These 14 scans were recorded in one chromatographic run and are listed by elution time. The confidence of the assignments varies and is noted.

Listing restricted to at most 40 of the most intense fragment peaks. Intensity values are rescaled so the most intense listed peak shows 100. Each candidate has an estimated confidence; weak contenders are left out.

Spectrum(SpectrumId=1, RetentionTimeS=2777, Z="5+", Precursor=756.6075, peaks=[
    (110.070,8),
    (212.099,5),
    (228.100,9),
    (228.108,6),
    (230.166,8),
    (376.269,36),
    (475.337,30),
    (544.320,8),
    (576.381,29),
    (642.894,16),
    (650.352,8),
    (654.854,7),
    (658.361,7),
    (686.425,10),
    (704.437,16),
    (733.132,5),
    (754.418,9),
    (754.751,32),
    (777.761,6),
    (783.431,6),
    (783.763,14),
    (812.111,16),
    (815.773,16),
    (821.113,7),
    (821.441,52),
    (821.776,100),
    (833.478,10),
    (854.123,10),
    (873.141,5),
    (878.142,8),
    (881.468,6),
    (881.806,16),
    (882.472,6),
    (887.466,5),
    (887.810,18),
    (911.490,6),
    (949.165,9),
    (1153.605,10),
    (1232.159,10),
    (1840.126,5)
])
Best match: [TMT6plex]-SVQNLVGK[TMT6plex]PSHGVRVEN[Deamidated]SNPTANTEQTVK[TMT6plex]
Match confidence: speculative, 30%
Next best: [TMT6plex]-SVQNLVGK[TMT6plex]PSHGVRVENSN[Deamidated]PTANTEQTVK[TMT6plex], speculative, 25%; [TMT6plex]-SVQNLVGK[TMT6plex]PSHGVRVENSNPTAN[Deamidated]TEQTVK[TMT6plex], speculative, 20%
Localization is not certain.
Precursor neutral mass: 3778.001 Da
Peak annotations (best match): {"imm H": 110.07, "int. NP": 212.10, "cleaved tag": 230.17, "y1": 376.27, "y2": 475.34, "b3": 544.32, "y3": 576.38, "b8++": 642.89, "y10-H2O++": 650.35, "b4": 658.36, "y4-H2O": 686.43, "y4": 704.44, "b17+++": 754.42, "b18+++": 783.43, "b18+++ 13C": 783.76, "b19+++": 821.44, "b19+++ 13C": 821.78, "y5": 833.48, "b21+++": 887.47, "b23+++": 949.17}

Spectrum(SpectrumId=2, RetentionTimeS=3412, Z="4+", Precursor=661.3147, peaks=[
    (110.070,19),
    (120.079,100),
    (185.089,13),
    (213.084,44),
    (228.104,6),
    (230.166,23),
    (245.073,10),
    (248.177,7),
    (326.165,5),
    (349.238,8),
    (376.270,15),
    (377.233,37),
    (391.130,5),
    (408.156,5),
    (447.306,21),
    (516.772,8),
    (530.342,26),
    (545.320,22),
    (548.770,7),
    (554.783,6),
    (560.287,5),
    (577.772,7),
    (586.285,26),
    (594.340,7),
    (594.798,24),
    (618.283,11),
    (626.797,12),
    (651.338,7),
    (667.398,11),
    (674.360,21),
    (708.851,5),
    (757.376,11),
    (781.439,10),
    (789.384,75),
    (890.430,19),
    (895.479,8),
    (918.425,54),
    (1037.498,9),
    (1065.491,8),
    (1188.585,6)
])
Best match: [TMT6plex]-FPAEDEFPDLS[Dehydrated]SHNNHM[Oxidation]AK[TMT6plex]
Match confidence: tentative, 45%
Next best: [TMT6plex]-FPAEDEFPDLSS[Dehydrated]HNNHM[Oxidation]AK[TMT6plex], tentative, 45%
Localization is not certain.
Precursor neutral mass: 2641.230 Da
Peak annotations (best match): {"imm H": 110.07, "imm F": 120.08, "int. PD-CO": 185.09, "int. PD": 213.08, "cleaved tag": 230.17, "int. ED": 245.07, "int. PDL": 326.17, "a1": 349.24, "y1": 376.27, "b1": 377.23, "int. S[Dehydrated]SHN": 408.16, "y2": 447.31, "y7-CH4SO++": 516.77, "y3-CH4SO": 530.34, "b3": 545.32, "y7++": 548.77, "y3": 594.34, "y9-CH4SO++": 594.80, "y9-NH3++": 618.28, "y9++": 626.80, "y4-CH4SO": 667.40, "b4": 674.36, "y5-CH4SO": 781.44, "b5": 789.38, "a6": 890.43, "y6-CH4SO": 895.48, "b6": 918.43, "a7": 1037.50, "b7": 1065.49, "y9-CH4SO": 1188.59}

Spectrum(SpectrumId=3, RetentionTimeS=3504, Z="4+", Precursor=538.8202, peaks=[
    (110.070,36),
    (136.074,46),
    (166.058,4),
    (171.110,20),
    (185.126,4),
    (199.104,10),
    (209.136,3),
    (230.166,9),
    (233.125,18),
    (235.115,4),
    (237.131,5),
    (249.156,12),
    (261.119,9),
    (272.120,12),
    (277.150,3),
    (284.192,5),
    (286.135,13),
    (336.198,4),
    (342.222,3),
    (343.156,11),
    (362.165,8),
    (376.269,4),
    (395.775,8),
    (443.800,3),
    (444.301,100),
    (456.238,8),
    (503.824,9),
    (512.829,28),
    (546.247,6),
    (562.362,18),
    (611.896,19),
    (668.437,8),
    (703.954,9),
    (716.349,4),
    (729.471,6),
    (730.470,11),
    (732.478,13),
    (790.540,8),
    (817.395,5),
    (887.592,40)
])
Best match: TPYLGDVAIVVHPGK[TMT6plex]K[TMT6plex]
Match confidence: firm, 99%
Next best: none close
Modifications: a TMT 6/10/11-plex tag on K15 and a TMT 6/10/11-plex tag on K16
Share of listed intensity explained: 90%
Precursor neutral mass: 2151.252 Da
Peak annotations: {"imm H": 110.07, "imm Y": 136.07, "a2": 171.11, "int. AI": 185.13, "b2": 199.10, "int. VH-CO": 209.14, "cleaved tag": 230.17, "int. PY-CO": 233.13, "int. HP": 235.12, "int. VH": 237.13, "int. YL-CO": 249.16, "int. PY": 261.12, "int. GDV": 272.12, "int. YL": 277.15, "int. VAI": 284.19, "int. LGD": 286.14, "int. VVH": 336.20, "y5+++": 342.22, "int. GDVA": 343.16, "b3": 362.17, "y1": 376.27, "y3++": 395.78, "y4++": 444.30, "y5++": 512.83, "int. PYLGD": 546.25, "y6++": 562.36, "y7++": 611.90, "y8++": 668.44, "y9++": 703.95, "y3": 790.54, "b8": 817.40, "y4": 887.59}

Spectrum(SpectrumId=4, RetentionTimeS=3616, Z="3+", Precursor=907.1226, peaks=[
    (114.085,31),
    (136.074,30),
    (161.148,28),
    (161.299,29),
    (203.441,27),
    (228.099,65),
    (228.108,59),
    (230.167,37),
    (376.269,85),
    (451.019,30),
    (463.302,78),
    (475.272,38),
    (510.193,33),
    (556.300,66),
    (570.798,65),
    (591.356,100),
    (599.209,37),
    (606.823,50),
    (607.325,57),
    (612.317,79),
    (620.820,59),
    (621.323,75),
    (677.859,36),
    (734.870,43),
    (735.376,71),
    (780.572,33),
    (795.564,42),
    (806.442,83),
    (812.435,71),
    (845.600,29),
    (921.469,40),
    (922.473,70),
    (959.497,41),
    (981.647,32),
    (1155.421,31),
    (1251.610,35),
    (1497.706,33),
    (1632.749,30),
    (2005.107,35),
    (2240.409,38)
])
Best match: [TMT6plex]-NRSELFYTLN[Deamidated]GSSVDSQQSK[TMT6plex]
Match confidence: fair, 75%
Next best: [TMT6plex]-N[Deamidated]RSELFYTLNGSSVDSQQSK[TMT6plex], speculative, 10%
Localization is not certain.
Precursor neutral mass: 2718.346 Da
Peak annotations (best match): {"imm Y": 136.07, "cleaved tag": 230.17, "y1": 376.27, "y2": 463.30, "y3": 591.36, "b8++": 620.82, "b8++ 13C": 621.32, "b10++": 734.87, "b10++ 13C": 735.38, "y5": 806.44, "b5-NH3": 812.44, "y6": 921.47, "b6-NH3": 959.50, "y10": 1251.61}

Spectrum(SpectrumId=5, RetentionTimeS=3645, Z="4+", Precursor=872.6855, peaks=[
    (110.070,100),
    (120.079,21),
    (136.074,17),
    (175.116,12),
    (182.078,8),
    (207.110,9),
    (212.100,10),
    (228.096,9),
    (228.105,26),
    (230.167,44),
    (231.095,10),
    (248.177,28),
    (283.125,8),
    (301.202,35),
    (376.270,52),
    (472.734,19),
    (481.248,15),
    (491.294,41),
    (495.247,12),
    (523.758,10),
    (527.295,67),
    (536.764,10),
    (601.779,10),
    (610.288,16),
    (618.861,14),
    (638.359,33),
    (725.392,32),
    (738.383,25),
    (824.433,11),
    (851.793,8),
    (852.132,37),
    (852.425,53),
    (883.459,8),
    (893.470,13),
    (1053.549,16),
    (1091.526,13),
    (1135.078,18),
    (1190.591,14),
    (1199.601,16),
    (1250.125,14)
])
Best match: [TMT6plex]-APEPNNHTEYASIETGK[TMT6plex]VPRPEDTLTY
Match confidence: good, 90%
Next best: none close
Modifications: a TMT 6/10/11-plex tag on the N-terminus and a TMT 6/10/11-plex tag on K17
Share of listed intensity explained: 58%
Precursor neutral mass: 3486.713 Da
Peak annotations: {"imm H": 110.07, "imm Y": 136.07, "y1": 182.08, "int. PN": 212.10, "cleaved tag": 230.17, "int. TE": 231.10, "y2": 283.13, "b1": 301.20, "b7++": 495.25, "b3": 527.30, "b8-H2O++": 536.76, "b9-NH3++": 601.78, "b9++": 610.29, "b5": 738.38, "a6": 824.43, "b6": 852.43, "y17++": 1053.55, "y9": 1091.53, "y18++": 1135.08, "y10": 1190.59, "y19++": 1199.60, "y20++": 1250.13}

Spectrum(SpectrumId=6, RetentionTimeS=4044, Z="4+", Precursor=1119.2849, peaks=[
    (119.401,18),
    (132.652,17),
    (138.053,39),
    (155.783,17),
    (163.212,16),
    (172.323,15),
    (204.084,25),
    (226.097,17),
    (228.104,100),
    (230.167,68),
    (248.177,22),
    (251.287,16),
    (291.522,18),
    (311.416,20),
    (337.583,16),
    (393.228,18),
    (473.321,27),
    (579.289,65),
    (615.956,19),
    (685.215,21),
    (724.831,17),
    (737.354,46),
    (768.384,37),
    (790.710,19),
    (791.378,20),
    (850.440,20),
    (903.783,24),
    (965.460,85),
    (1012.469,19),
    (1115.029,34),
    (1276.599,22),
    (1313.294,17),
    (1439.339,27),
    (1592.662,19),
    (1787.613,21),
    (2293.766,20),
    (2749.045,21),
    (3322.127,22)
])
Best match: [TMT6plex]-YADGTIDVEEVTENPK[TMT6plex]TEVC[Carbamidomethyl]GGDK[TMT6plex]GPC[Carbamidomethyl]C[Carbamidomethyl]AC[Carbamidomethyl]PK[TMT6plex] as its M+1 isotope
Match confidence: fair, 70%
Next best: [TMT6plex]-YADGTIDVEEVTEN[Deamidated]PK[TMT6plex]TEVC[Carbamidomethyl]GGDK[TMT6plex]GPC[Carbamidomethyl]C[Carbamidomethyl]AC[Carbamidomethyl]PK[TMT6plex], speculative, 20%
Either deamidation, or the instrument picked a heavier isotope.
Precursor neutral mass: 4473.110 Da (M+1 peak)
Peak annotations (best match): {"cleaved tag": 230.17, "b1": 393.23, "y2": 473.32, "b3": 579.29, "b5": 737.35, "y9++": 768.38, "b6": 850.44, "b7": 965.46, "y14++": 1012.47}

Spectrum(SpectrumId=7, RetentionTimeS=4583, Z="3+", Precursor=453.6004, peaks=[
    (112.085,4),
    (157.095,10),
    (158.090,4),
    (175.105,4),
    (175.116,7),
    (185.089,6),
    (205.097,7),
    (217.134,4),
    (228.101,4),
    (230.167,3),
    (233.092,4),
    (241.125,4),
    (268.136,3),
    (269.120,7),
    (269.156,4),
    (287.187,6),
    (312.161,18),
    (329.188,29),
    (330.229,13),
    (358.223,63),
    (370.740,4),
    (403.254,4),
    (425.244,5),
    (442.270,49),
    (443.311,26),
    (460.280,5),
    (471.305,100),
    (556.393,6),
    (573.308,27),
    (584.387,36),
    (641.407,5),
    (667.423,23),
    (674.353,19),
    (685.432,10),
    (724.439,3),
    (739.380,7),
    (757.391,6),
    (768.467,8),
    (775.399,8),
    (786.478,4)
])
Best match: [TMT6plex]-GAILTTMLAT[Dehydrated]R
Match confidence: good, 90%
Next best: none close
Modifications: a TMT 6/10/11-plex tag on the N-terminus and dehydration on T10
Share of listed intensity explained: 87%
Precursor neutral mass: 1357.779 Da
Peak annotations: {"imm R-NH3": 112.09, "y1-NH3": 158.09, "y1": 175.12, "int. TM-CO": 205.10, "cleaved tag": 230.17, "int. TM": 233.09, "y2-NH3": 241.13, "b1": 287.19, "y3-NH3": 312.16, "y3": 329.19, "a2": 330.23, "b2": 358.22, "y4-NH3": 425.24, "y4": 442.27, "a3": 443.31, "b3": 471.31, "a4": 556.39, "y5": 573.31, "b4": 584.39, "b5-H2O": 667.42, "y6": 674.35, "b5": 685.43, "y7-H2O": 757.39, "b6-H2O": 768.47, "y7": 775.40, "b6": 786.48}

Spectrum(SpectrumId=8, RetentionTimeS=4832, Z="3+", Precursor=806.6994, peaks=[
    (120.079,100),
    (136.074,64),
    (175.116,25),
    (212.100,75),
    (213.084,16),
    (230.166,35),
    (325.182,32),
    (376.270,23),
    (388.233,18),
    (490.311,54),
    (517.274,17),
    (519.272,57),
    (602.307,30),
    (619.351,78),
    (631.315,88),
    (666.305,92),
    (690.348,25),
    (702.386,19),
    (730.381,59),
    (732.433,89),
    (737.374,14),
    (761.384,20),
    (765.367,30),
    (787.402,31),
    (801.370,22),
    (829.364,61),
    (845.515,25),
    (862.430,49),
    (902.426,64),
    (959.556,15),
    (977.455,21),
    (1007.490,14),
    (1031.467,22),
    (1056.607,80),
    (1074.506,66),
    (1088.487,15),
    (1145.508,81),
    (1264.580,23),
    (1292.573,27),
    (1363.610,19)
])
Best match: [TMT6plex]-ASMM[Oxidation]YLEN[Deamidated]GTPDTAAMALER
Match confidence: good, 90%
Next best: none close
Modifications: a TMT 6/10/11-plex tag on the N-terminus, oxidation on M4 and deamidation on N8
Share of listed intensity explained: 37%
Precursor neutral mass: 2417.076 Da
Peak annotations: {"imm Y": 136.07, "y1": 175.12, "cleaved tag": 230.17, "b2": 388.23, "b3": 519.27, "b4-CH4SO": 602.31, "b4": 666.31, "y6": 690.35, "y7": 761.38, "b5-CH4SO": 765.37, "a5": 801.37, "b5": 829.36, "y8": 862.43, "y9": 977.46, "b7-CH4SO": 1007.49, "y10": 1074.51}

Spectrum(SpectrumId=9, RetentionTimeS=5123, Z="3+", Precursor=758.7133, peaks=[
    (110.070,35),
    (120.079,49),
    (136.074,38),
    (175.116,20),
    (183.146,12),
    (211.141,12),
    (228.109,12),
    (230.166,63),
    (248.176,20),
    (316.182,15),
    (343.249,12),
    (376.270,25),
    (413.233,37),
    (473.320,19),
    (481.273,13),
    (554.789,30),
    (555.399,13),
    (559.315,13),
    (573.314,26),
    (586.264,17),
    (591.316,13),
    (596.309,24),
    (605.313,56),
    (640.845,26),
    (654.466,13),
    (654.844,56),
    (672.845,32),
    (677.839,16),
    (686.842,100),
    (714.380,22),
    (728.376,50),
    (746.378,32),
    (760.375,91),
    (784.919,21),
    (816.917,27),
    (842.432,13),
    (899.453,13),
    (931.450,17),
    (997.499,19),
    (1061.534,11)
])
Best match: [TMT6plex]-GK[TMT6plex]GEMM[Oxidation]TYFLN[Deamidated]GGPPLS
Match confidence: good, 90%
Next best: none close
Modifications: a TMT 6/10/11-plex tag on the N-terminus, a TMT 6/10/11-plex tag on K2, oxidation on M6 and deamidation on N11
Share of listed intensity explained: 53%
Precursor neutral mass: 2273.118 Da
Peak annotations: {"imm F": 120.08, "imm Y": 136.07, "int. PL-CO": 183.15, "int. PL": 211.14, "cleaved tag": 230.17, "y3": 316.18, "y4": 413.23, "b5++": 481.27, "b6++": 554.79, "b7-H2O++": 596.31, "b7++": 605.31, "b8-H2O++": 677.84, "b8++": 686.84, "b9++": 760.38, "b10++": 816.92, "b13++": 931.45}

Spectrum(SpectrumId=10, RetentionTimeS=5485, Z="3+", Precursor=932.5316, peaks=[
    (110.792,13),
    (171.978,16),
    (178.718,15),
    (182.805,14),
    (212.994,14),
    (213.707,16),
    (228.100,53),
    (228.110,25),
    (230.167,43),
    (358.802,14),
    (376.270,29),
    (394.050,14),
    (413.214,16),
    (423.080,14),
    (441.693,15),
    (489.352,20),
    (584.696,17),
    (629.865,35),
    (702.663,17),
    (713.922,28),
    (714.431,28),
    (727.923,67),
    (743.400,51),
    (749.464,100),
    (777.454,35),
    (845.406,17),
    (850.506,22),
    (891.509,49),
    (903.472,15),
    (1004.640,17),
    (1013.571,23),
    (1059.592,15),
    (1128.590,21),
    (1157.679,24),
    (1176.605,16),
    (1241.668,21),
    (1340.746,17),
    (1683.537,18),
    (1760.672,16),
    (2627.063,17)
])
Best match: [TMT6plex]-GEVLDGK[TMT6plex]TPVVIDYTPYLK[TMT6plex] as its M+1 isotope
Match confidence: firm, 99%
Next best: none close
Modifications: a TMT 6/10/11-plex tag on the N-terminus, a TMT 6/10/11-plex tag on K7 and a TMT 6/10/11-plex tag on K19
Share of listed intensity explained: 55%
Precursor neutral mass: 2794.573 Da (M+1 peak)
Peak annotations: {"cleaved tag": 230.17, "y1": 376.27, "y2": 489.35, "b8++": 629.87, "b10++": 727.92, "b5": 743.40, "y4": 749.46, "b11++": 777.45, "y5": 850.51, "b13++": 891.51, "y6": 1013.57, "y7": 1128.59, "b7": 1157.68, "y8": 1241.67, "y9": 1340.75}

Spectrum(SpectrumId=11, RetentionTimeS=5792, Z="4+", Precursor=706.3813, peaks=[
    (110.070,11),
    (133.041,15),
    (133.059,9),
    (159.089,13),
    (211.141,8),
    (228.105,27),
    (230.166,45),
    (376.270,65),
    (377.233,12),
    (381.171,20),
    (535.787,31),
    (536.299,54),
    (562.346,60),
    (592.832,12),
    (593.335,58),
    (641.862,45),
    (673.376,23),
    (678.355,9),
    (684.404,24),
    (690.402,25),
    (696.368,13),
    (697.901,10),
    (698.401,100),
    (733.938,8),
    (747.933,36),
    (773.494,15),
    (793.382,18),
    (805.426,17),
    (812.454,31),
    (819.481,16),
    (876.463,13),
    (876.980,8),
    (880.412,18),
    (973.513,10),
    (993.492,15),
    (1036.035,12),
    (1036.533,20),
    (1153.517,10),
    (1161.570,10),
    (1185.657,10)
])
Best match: [TMT6plex]-WK[TMT6plex]PWEPLVEEPPAN[Deamidated]QWK[TMT6plex]
Match confidence: firm, 99%
Next best: none close
Modifications: a TMT 6/10/11-plex tag on the N-terminus, a TMT 6/10/11-plex tag on K2, deamidation on N14 and a TMT 6/10/11-plex tag on K17
Share of listed intensity explained: 66%
Precursor neutral mass: 2821.496 Da
Peak annotations: {"imm W": 159.09, "int. PL": 211.14, "cleaved tag": 230.17, "y1": 376.27, "int. PPAN[Deamidated]": 381.17, "y7++": 535.79, "y2": 562.35, "b5++": 593.34, "b6++": 641.86, "y3-NH3": 673.38, "y3": 690.40, "b7++": 698.40, "b8++": 747.93, "b2": 773.49, "y4": 805.43, "b9++": 812.45, "y5": 876.46, "b10++": 876.98, "y6": 973.51, "b5": 1185.66}

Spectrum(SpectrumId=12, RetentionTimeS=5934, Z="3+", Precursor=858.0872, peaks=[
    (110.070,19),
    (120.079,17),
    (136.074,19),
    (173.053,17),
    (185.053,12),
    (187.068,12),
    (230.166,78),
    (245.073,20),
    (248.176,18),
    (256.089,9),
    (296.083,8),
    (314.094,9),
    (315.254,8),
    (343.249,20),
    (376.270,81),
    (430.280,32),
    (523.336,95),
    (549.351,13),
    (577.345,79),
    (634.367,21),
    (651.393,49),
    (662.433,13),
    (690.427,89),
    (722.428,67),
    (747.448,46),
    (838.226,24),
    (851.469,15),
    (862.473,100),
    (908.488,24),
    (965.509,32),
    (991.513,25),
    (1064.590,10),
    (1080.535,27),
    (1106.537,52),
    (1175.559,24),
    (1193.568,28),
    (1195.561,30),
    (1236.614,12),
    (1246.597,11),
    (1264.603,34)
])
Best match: [TMT6plex]-ISFLGDEDSALDN[Deamidated]GGEAQFK[TMT6plex]
Match confidence: good, 90%
Next best: none close
Modifications: a TMT 6/10/11-plex tag on the N-terminus, deamidation on N13 and a TMT 6/10/11-plex tag on K20
Share of listed intensity explained: 90%
Precursor neutral mass: 2571.240 Da
Peak annotations: {"imm F": 120.08, "int. GD": 173.05, "int. GE": 187.07, "cleaved tag": 230.17, "int. DE": 245.07, "a1": 315.25, "b1": 343.25, "y1": 376.27, "b2": 430.28, "y2": 523.34, "a3": 549.35, "b3": 577.35, "y3-NH3": 634.37, "y3": 651.39, "a4": 662.43, "b4": 690.43, "y4": 722.43, "b5": 747.45, "y5": 851.47, "b6": 862.47, "y6": 908.49, "y7": 965.51, "b7": 991.51, "y8": 1080.54, "b8": 1106.54, "b9-H2O": 1175.56, "b9": 1193.57, "y9": 1195.56, "a10": 1236.61, "b10-H2O": 1246.60, "b10": 1264.60}

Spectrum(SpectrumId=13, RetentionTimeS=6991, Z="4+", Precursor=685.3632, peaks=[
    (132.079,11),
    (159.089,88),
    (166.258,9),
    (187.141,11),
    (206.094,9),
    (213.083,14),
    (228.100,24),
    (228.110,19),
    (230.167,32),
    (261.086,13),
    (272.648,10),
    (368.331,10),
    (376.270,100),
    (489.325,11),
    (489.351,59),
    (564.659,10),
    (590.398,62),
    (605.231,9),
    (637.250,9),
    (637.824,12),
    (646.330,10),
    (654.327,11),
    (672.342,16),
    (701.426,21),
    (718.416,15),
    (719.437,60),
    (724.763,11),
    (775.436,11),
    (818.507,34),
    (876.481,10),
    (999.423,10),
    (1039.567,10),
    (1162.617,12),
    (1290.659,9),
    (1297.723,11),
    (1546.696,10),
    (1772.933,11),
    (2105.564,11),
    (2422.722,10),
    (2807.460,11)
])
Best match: TSATK[TMT6plex]GTGLDEAMEWLVETLK[TMT6plex]
Match confidence: good, 90%
Next best: none close
Modifications: a TMT 6/10/11-plex tag on K5 and a TMT 6/10/11-plex tag on K21
Share of listed intensity explained: 64%
Precursor neutral mass: 2737.424 Da
Peak annotations: {"imm W": 159.09, "cleaved tag": 230.17, "int. ME": 261.09, "y1": 376.27, "y2": 489.35, "y3": 590.40, "b12-H2O++": 672.34, "y4-H2O": 701.43, "b5": 718.42, "y4": 719.44, "b6": 775.44, "y5": 818.51, "b7": 876.48, "b11": 1290.66}

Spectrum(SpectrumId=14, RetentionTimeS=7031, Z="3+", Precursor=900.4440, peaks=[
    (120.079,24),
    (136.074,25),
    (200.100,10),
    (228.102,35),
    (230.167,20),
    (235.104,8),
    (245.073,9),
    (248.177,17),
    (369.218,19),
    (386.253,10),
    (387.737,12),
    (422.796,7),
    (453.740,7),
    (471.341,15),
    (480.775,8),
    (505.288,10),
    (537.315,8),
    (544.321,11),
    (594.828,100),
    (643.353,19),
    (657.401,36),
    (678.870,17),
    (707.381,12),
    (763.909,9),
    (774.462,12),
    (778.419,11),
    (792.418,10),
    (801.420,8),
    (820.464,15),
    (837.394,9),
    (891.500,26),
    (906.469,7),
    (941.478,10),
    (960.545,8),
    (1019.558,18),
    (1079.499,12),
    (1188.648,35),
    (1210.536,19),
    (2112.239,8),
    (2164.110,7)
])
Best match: IK[TMT6plex]ADYAQLLEDMQNAFRSLED
Match confidence: good, 90%
Next best: none close
Modifications: a TMT 6/10/11-plex tag on K2
Share of listed intensity explained: 38%
Precursor neutral mass: 2698.310 Da
Peak annotations: {"imm F": 120.08, "imm Y": 136.07, "cleaved tag": 230.17, "y2-H2O": 245.07, "b2": 471.34, "int. K[TMT6plex]AD": 544.32, "b4": 657.40, "int. K[TMT6plex]ADY": 707.38, "b5": 820.46, "y7": 837.39, "b6": 891.50, "b7": 1019.56, "y9": 1079.50, "y10": 1210.54}

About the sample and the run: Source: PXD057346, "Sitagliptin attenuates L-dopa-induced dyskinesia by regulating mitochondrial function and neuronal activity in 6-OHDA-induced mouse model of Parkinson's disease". The material is from Mus musculus. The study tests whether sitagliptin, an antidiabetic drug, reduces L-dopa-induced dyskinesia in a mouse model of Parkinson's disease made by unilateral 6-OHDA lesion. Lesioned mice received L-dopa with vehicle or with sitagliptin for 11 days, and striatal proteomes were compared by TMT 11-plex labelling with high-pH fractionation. The sample was digested using trypsin. The measurements used Orbitrap Exploris 240 as the mass spectrometer and HCD for fragmentation.